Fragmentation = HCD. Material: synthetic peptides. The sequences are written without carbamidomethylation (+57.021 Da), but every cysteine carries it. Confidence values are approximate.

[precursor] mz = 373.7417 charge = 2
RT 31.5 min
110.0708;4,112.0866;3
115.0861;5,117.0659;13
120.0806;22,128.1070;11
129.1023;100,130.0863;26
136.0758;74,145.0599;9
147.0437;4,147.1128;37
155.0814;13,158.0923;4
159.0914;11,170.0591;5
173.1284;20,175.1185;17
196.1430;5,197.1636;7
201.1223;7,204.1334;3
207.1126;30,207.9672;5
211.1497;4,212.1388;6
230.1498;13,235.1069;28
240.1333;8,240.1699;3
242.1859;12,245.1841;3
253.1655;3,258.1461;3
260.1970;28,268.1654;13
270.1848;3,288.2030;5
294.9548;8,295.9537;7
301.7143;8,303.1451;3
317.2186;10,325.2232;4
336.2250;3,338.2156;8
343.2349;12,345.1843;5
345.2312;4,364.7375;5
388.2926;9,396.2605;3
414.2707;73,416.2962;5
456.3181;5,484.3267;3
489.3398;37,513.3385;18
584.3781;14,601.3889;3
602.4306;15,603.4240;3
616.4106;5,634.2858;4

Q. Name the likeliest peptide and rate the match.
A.
  GSLTKLK (prob. 99%)

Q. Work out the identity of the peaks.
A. 147.1128 is y1 +K, 260.1970 is y2 +L, 388.2926 is y3 +K, 489.3398 is y4 +T, 301.7143 is y5^2 +L, 345.2312 is y6^2 +S, 145.0599 is b2 +GS, 258.1461 is b3 +L, 129.1023 is y1-H2O, 130.0863 is y1-NH3, 242.1859 is y2-H2O, 336.2250 is y6-H2O^2, 240.1333 is b3-H2O, 117.0659 is a2, 230.1498 is a3, 364.7375 is prec-H2O^2, 325.2232 is int. LTK-H2O, 343.2349 is int. LTK, 456.3181 is int. LTKL

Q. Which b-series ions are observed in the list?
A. b2 and b3.

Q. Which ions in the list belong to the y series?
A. y1, y2, y3, y4, y5 and y6.

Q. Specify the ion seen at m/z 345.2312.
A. You are looking at y6^2 at m/z 345.2312, which corresponds to the last 6 residues (SLTKLK), charge 2+.